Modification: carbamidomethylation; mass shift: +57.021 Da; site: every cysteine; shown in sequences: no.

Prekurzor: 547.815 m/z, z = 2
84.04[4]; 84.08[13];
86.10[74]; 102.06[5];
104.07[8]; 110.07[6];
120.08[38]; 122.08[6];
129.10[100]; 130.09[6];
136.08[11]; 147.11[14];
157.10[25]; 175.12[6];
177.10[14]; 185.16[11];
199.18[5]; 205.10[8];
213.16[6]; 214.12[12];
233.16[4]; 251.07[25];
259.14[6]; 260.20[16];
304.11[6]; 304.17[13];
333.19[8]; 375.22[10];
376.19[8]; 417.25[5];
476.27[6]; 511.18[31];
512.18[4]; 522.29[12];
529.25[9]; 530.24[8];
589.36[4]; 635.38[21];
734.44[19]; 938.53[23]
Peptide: GVGFVLFDLK (prob. 99%)
Monoisotopic mass: 1093.6172 Da
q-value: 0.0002
Observed mass: 1093.615 Da
Assigned peaks: immonium K-NH3 84.08, immonium L/I 86.10, immonium F 120.08, a(2) 129.10, y(1)-NH3 130.09, y(1) 147.11, b(2) 157.10, int. GF-CO 177.10, int. VL-CO 185.16, int. GF 205.10, int. VL 213.16, b(3) 214.12, y(2) 260.20, int. VGF 304.17, y(3) 375.22, int. LFD 376.19, int. GFVL 417.25, y(4) 522.29, y(5) 635.38, y(6) 734.44, y(8) 938.53

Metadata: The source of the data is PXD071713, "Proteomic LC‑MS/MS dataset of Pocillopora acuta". The sample was sourced from Pocillopora acuta. Conditions of this sample: material: whole larvae (pool of 10); time: planula larva. Protease: trypsin. For these measurements the instrument was Q Exactive HF and fragmentation was done by HCD.